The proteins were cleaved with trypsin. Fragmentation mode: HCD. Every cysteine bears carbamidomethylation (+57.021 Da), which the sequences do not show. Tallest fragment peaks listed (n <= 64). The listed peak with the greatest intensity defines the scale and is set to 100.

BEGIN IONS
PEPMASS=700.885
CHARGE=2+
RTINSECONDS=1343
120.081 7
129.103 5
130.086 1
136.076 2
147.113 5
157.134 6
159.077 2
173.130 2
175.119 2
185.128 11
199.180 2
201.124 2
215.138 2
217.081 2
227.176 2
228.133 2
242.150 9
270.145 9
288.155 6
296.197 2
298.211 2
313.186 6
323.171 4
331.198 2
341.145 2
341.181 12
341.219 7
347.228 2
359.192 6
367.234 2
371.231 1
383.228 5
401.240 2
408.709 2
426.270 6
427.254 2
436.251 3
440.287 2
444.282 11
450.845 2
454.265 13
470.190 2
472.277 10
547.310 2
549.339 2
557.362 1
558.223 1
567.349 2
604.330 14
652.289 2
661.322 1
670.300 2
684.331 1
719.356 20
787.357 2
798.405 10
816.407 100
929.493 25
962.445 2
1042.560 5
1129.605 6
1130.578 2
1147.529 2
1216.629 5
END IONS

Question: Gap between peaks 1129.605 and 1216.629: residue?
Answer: Observed 87.024, residue mass 87.032, matched to serine (S).

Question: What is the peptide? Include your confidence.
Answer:
#1 LASSILPN(deam)GAESLK 0.99

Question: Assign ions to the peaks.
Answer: 147.113 = y1; 347.228 = y3; 547.310 = y5; 604.330 = y6; 719.356 = y7; 816.407 = y8; 408.709 = y8^2; 929.493 = y9; 1129.605 = y11; 1216.629 = y12; 185.128 = b2; 359.192 = b4; 472.277 = b5; 129.103 = y1-H2O; 130.086 = y1-NH3; 798.405 = y8-H2O; 341.181 = b4-H2O; 454.265 = b5-H2O; 567.349 = b6-H2O; 157.134 = a2; 331.198 = a4; 444.282 = a5; 159.077 = internal AS; 173.130 = internal SI-CO; 199.180 = internal IL-CO; 201.124 = internal SI; 217.081 = internal ES; 227.176 = internal IL; 270.145 = internal SSI-H2O; 288.155 = internal SSI; 341.145 = internal PN(deam)GA; 401.240 = internal SSIL; 470.190 = internal PN(deam)GAE

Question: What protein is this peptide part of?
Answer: Protein timeless homolog (TIMELESS, Q9UNS1), residues 951 to 964.

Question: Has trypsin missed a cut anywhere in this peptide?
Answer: None were missed.

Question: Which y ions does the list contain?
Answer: y1, y3, y5, y6, y7, y8, y9, y11 and y12.